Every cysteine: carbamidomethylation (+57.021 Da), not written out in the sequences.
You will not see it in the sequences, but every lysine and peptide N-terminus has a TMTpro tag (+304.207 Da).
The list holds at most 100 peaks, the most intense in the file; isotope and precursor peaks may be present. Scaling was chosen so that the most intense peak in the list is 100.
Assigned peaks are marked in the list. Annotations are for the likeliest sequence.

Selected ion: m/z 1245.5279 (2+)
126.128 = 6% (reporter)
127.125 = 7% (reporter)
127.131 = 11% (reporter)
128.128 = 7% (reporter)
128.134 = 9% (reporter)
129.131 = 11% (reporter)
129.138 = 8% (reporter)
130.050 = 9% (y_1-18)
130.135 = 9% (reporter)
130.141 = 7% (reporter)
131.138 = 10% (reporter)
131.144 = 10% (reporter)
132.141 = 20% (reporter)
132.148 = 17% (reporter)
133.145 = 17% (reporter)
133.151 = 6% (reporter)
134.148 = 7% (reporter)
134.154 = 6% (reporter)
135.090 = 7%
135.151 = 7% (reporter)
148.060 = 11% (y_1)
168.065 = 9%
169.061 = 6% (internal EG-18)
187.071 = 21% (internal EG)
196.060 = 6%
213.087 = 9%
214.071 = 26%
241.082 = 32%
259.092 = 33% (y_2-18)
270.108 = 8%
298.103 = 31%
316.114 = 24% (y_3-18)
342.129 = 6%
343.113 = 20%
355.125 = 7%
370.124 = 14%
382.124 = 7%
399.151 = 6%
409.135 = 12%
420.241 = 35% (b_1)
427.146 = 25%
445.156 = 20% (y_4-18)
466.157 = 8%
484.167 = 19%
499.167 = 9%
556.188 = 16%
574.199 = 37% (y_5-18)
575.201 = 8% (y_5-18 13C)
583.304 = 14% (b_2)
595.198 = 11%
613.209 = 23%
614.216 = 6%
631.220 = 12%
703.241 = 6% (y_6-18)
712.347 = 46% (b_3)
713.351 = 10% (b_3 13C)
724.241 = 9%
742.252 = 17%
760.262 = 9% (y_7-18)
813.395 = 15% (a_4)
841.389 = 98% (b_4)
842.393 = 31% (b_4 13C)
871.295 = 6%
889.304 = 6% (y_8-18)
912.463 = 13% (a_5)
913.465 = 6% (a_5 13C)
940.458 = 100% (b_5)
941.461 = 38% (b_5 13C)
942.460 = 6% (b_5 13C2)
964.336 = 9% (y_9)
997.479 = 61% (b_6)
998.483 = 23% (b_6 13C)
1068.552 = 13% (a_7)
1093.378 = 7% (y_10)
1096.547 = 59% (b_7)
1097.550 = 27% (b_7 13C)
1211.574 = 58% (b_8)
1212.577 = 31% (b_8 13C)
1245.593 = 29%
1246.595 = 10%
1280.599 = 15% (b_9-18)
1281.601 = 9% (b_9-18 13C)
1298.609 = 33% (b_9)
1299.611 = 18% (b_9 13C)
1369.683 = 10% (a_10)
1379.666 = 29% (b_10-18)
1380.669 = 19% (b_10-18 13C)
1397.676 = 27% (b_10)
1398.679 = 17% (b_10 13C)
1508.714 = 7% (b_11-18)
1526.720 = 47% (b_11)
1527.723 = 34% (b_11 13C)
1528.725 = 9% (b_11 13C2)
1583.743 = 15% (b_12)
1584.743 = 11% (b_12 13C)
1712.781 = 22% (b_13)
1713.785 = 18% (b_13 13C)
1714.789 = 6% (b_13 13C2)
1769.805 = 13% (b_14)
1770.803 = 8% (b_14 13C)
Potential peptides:
  DYEEVGVDSVEGEGEEEGEE	0.99
Chemical formula: C96[13C]7H153N21[15N]2O48 | Monoisotopic mass: 2489.0414 Da | Matched intensity: 78%

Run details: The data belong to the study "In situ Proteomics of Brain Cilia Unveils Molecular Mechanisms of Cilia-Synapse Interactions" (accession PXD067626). Sample origin: Mus musculus. Sample details: extract: streptavidin-enriched biotinylated proteins. Digestion: trypsin. Fragment ions were generated by HCD.